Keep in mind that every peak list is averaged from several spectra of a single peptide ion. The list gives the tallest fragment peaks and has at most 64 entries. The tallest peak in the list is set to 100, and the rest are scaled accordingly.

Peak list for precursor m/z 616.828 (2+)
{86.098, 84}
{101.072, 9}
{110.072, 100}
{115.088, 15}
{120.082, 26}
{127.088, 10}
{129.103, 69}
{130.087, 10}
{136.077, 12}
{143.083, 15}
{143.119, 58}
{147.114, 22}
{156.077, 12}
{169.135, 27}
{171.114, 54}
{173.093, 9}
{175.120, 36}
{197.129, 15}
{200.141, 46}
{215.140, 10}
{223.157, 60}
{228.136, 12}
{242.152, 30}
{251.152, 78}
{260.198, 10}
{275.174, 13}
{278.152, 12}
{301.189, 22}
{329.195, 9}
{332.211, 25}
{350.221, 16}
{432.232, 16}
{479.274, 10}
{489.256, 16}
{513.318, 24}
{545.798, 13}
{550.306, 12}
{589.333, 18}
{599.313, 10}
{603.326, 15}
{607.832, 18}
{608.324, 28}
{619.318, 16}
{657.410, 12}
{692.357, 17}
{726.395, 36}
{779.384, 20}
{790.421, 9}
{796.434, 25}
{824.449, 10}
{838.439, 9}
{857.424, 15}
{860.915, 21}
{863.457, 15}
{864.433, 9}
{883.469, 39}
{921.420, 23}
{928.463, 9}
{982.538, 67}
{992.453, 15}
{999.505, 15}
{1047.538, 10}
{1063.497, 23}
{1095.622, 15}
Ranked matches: {"AALNHHETALR": "99%"}
Modifications: none
Formula: C52H85N19O16
Calculated monoisotopic mass: 1231.6422 Da
Explained intensity: 27%
Backbone bonds with an ion: 6 of 10
Source protein: Porphobilinogen deaminase (hemC, P06983)
Residues: 217-227
Organism: Escherichia coli
Residues whose order the peaks leave open: E7-L10
Identified fragments:
{86.098, 84} immonium L/I
{101.072, 9} none
{110.072, 100} immonium H
{115.088, 15} a2
{120.082, 26} none
{127.088, 10} none
{129.103, 69} none
{130.087, 10} none
{136.077, 12} none
{143.083, 15} b2
{143.119, 58} none
{147.114, 22} none
{156.077, 12} none
{169.135, 27} none
{171.114, 54} none
{173.093, 9} none
{175.120, 36} y1
{197.129, 15} none
{200.141, 46} none
{215.140, 10} none
{223.157, 60} none
{228.136, 12} none
{242.152, 30} none
{251.152, 78} none
{260.198, 10} none
{275.174, 13} none
{278.152, 12} none
{301.189, 22} none
{329.195, 9} none
{332.211, 25} none
{350.221, 16} none
{432.232, 16} y7 2+
{479.274, 10} none
{489.256, 16} y8 2+
{513.318, 24} none
{545.798, 13} y9 2+
{550.306, 12} none
{589.333, 18} y5
{599.313, 10} none
{603.326, 15} none
{607.832, 18} parent-H2O 2+
{608.324, 28} parent-NH3 2+
{619.318, 16} none
{657.410, 12} none
{692.357, 17} none
{726.395, 36} y6
{779.384, 20} none
{790.421, 9} none
{796.434, 25} none
{824.449, 10} none
{838.439, 9} none
{857.424, 15} none
{860.915, 21} none
{863.457, 15} y7
{864.433, 9} none
{883.469, 39} none
{921.420, 23} none
{928.463, 9} none
{982.538, 67} none
{992.453, 15} none
{999.505, 15} none
{1047.538, 10} none
{1063.497, 23} none
{1095.622, 15} none

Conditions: Species sampled: Escherichia coli. Precursors were fragmented using HCD.